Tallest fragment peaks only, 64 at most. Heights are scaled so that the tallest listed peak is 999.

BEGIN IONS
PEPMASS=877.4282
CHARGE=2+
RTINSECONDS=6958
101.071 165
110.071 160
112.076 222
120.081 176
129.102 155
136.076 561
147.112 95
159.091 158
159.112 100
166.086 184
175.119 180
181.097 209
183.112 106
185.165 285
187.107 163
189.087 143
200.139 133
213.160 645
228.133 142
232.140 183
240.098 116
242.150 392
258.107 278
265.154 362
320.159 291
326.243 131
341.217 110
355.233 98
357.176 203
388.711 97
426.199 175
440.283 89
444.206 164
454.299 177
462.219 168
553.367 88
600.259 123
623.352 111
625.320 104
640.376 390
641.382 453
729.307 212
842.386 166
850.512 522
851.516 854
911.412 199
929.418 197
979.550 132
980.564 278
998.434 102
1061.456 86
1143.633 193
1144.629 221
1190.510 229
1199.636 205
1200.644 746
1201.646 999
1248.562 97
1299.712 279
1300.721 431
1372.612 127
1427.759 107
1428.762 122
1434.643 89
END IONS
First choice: TSSVSPSTGEQEISVVF, probability 0.90
Share of listed intensity explained: 15%
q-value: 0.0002
Source protein: Probable C-C chemokine receptor type 3 (Ccr3, P51678)
Position in protein: 343-359
Species: Mus musculus
Precursor neutral mass: 1752.842 Da
Order not fixed by the main ion series: T1-S2, S3-S5, P6-E12, I13-V15
Peak labels: immonium Q at 101.07, immonium F at 120.08, y1 at 166.09, b2 at 189.09, b3-H2O at 258.11, y2 at 265.15, b4-H2O at 357.18, b5-H2O at 444.21, b5 at 462.22, b12 at 1190.51, b14-H2O at 1372.61
Probably co-isolated: VLIQVGYEPLPPTIGR, charge 2, m/z 876.51; its peaks: y1 at 175.12, b2 at 213.16, y2 at 232.14, b3 at 326.24, b4 at 454.30, b5 at 553.37, y6 at 640.38, y8 at 850.51, y9 at 979.55, y11 at 1199.64

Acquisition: The sample is from Mus musculus. Conditions of this sample: genotype: wild type; material: spleen; extract: integral membrane fraction (carbonate-extracted); time: adult. The enzyme used for digestion was trypsin.